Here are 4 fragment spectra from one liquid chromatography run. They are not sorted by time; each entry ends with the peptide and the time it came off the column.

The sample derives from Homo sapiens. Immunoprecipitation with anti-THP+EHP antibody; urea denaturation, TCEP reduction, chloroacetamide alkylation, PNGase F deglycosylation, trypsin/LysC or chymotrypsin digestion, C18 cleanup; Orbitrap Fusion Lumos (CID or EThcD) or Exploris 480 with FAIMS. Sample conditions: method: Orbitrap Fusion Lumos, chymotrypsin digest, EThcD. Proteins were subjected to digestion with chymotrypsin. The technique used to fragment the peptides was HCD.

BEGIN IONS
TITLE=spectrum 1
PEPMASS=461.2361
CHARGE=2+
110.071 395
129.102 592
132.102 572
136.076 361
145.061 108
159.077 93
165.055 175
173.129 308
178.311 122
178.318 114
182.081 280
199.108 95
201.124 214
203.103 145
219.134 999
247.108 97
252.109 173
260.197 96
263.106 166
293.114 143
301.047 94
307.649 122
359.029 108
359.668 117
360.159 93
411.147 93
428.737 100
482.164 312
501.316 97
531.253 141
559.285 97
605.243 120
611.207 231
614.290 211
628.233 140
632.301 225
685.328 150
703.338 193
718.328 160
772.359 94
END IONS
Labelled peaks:
  132.102 y1
  219.134 y2
  145.061 b2
  531.253 b6
  632.301 b7
  703.338 b8
  201.124 y2-H2O
  614.290 b7-H2O
  307.649 b7-H2O 2+
  685.328 b8-H2O
  772.359 b9-H2O
Suggested sequence: GSKSGNTASL [99%]
Retention time: 6.8 min

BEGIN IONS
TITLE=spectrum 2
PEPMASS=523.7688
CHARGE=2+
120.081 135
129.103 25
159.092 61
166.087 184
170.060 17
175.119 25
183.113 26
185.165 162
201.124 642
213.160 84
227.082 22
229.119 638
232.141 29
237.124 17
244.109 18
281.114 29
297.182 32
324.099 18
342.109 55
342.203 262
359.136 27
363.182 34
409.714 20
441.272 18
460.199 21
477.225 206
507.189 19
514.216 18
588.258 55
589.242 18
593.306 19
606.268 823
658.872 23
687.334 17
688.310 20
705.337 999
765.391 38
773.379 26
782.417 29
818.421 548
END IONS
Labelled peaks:
  175.119 y1
  232.141 y2
  363.182 y3
  477.225 y4
  606.268 y5
  705.337 y6
  818.421 y7
  409.714 y7 2+
  229.119 b2
  342.203 b3
  441.272 b4
  460.199 y4-NH3
  588.258 y5-H2O
  589.242 y5-NH3
  688.310 y6-NH3
  201.124 a2
  185.165 internal LV-CO
  213.160 internal LV
Suggested sequence: DLLVENMGR [95%]
Retention time: 53.9 min

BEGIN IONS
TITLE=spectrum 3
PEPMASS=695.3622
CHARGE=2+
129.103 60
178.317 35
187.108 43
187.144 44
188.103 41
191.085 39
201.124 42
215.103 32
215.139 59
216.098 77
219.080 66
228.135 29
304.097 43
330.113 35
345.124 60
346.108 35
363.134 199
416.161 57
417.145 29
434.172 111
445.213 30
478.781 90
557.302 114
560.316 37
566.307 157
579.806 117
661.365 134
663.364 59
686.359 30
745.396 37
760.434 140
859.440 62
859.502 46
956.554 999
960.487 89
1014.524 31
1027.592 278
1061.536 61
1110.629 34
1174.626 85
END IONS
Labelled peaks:
  560.316 y5
  661.365 y6
  760.434 y7
  859.502 y8
  956.554 y9
  478.781 y9 2+
  1027.592 y10
  1174.626 y11
  216.098 b2
  363.134 b3
  434.172 b4
  1110.629 y11-CH4SO
  345.124 b3-H2O
  346.108 b3-NH3
  416.161 b4-H2O
  417.145 b4-NH3
  188.103 a2
  663.364 p-CH4SO 2+
  686.359 p-H2O 2+
  191.085 internal M(+15.99)A-CO
  201.124 internal VT
  219.080 internal M(+15.99)A
Suggested sequence: NTM(+15.99)APVVTRNTGL [99%]
Retention time: 32.3 min

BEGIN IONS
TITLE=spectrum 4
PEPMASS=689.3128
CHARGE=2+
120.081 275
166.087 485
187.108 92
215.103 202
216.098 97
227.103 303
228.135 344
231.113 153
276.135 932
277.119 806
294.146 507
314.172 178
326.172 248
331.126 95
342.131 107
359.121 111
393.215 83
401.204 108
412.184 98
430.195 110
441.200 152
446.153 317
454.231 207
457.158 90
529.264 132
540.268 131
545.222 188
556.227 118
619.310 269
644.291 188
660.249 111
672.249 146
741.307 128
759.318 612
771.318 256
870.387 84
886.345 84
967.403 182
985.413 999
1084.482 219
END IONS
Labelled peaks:
  166.087 y1
  294.146 y2
  393.215 y3
  619.310 y5
  215.103 b2
  314.172 b3
  401.204 b4
  529.264 b5
  644.291 b6
  759.318 b7
  985.413 b9
  1084.482 b10
  276.135 y2-H2O
  277.119 y2-NH3
  741.307 b7-H2O
  967.403 b9-H2O
  187.108 a2
  216.098 internal SQ
  227.103 internal PE
  228.135 internal VQ
  326.172 internal PEV
  331.126 internal SQD
  342.131 internal DPE
  359.121 internal QDD
  430.195 internal DVSQ
  441.200 internal DPEV
  446.153 internal SQDD
  454.231 internal PEVQ
  457.158 internal DDPE
  120.081 imm. F
Suggested sequence: VDVSQDDPEVQF [99%]
Retention time: 83.2 min